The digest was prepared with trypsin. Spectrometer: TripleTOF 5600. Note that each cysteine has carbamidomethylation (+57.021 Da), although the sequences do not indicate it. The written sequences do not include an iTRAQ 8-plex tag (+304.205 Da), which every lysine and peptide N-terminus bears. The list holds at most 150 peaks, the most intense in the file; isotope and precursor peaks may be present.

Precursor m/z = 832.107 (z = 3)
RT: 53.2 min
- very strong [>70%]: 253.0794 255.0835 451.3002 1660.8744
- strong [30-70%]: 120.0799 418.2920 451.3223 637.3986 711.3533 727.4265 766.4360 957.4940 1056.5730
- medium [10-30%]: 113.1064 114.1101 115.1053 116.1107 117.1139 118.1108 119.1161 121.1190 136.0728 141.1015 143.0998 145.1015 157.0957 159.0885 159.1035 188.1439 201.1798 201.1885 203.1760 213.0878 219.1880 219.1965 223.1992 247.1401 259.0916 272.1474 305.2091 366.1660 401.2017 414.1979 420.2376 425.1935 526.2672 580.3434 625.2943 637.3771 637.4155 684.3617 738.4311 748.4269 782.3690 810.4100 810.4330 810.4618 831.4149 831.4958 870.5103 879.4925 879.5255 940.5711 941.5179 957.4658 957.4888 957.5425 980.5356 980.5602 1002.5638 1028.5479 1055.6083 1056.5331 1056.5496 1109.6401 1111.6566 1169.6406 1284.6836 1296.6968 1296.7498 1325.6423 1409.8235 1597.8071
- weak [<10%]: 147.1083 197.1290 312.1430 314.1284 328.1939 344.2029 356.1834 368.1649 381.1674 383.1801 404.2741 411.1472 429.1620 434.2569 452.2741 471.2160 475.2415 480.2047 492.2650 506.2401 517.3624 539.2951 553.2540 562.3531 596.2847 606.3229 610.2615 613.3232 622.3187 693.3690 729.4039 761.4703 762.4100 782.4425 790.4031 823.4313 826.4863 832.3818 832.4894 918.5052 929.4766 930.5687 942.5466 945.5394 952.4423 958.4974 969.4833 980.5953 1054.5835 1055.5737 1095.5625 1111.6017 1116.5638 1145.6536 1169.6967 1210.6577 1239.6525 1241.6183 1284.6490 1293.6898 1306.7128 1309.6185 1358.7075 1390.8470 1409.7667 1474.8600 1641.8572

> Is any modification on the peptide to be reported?
No modifications to list.

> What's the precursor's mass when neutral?
2493.299 Da = 3 × (m/z − 1.00728).

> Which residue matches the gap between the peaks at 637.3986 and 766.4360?
The interval measures 129.0374 and matches glutamate (E), residue mass 129.0426.

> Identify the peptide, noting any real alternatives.
FSGDVFVLDTETLEWK 99%

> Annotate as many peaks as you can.
tag reporter = 113.1064, tag reporter = 114.1101, tag reporter = 115.1053, tag reporter = 116.1107, tag reporter = 117.1139, tag reporter = 118.1108, tag reporter = 119.1161, tag reporter = 121.1190, imm W = 159.0885, y1 = 451.3223, b1 = 452.2741, y2 = 637.3986, b4 = 711.3533, y3-H2O = 748.4269, y3 = 766.4360, b5 = 810.4330, y4 = 879.5255, b6 = 957.4940, b6 M+1 = 958.4974, y5 = 980.5602, b7 = 1056.5730, b8 = 1169.6406, y7 = 1210.6577, b9 = 1284.6836, b12-H2O = 1597.8071

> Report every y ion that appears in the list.
y1, y2, y3, y4, y5 and y7.